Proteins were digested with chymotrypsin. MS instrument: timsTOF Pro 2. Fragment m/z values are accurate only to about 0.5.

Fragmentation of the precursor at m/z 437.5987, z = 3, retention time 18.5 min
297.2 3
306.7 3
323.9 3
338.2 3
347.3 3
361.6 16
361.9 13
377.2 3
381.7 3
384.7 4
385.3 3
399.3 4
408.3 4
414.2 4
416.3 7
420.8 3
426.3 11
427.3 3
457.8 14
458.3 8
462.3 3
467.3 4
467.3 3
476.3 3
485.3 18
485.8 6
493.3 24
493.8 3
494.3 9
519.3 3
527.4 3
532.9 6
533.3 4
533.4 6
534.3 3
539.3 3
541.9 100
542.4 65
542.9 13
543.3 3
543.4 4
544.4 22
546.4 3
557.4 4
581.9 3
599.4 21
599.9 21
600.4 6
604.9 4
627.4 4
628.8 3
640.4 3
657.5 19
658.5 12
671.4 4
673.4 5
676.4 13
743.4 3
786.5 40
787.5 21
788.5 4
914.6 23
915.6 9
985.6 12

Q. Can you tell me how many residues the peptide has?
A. A total of 11 residues.

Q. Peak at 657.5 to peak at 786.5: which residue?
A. For a gap of 129.0, the match is glutamate (E), with residue mass 129.0.

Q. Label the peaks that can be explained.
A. y(3) +RQL at 416.3, y(4) +K at 544.4, y(5) +I at 657.5, y(6) +E at 786.5, y(7) +K at 914.6, y(7)^2 at 457.8, y(8) +A at 985.6, y(8)^2 at 493.3, y(9)^2 +P at 541.9, y(9)^3 at 361.6, y(10)^2 +D at 599.4, y(3)-17 at 399.3, y(4)-17 at 527.4, y(6) 13C at 787.5, y(7) 13C at 915.6

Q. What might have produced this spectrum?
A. LDPAKEIKRQL
Match confidence: 0.99

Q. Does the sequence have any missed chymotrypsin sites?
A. The peptide has 1, after L1.